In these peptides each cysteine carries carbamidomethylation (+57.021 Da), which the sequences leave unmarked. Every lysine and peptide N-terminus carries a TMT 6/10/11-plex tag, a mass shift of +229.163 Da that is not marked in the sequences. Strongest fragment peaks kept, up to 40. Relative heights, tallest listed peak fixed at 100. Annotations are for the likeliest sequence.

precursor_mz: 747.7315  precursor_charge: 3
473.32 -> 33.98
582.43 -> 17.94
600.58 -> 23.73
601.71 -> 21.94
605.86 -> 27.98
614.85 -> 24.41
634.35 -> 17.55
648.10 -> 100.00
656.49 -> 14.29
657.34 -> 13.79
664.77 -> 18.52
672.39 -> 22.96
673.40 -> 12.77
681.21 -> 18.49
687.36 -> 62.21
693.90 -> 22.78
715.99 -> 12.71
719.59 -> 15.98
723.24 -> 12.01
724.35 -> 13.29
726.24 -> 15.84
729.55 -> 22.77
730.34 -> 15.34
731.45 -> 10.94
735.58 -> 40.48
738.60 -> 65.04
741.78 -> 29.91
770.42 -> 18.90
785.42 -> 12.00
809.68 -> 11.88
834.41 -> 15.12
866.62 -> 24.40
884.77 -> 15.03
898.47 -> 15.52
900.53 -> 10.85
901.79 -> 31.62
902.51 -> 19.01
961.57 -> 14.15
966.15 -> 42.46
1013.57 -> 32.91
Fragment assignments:
473.32,y2 +PK
614.85,y8^2
672.39,y9^2 +N[+0.9840]
656.49,b4
785.42,b5 +E
898.47,b6 +L
1013.57,b7 +N[+0.9840]
834.41,b12^2
741.78,precursor-H2O^3
Peptide candidates:
- LEALELN[+0.9840]ECIDHTPK (prob. 0.35)
Observed mass: 2240.173 Da

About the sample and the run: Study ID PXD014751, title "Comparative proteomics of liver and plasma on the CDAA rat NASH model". Organism of origin: Rattus norvegicus. Sample details: strain: Han Wistar (RjHan:WI); time: 12 weeks on diet; diet: CDAA and CSAA animals mixed in one TMT plex. Protease used: trypsin. The fragmentation method was CID, and the measurements were made on Orbitrap Fusion Lumos. Fragment masses are of low resolution, good to about 0.5 m/z.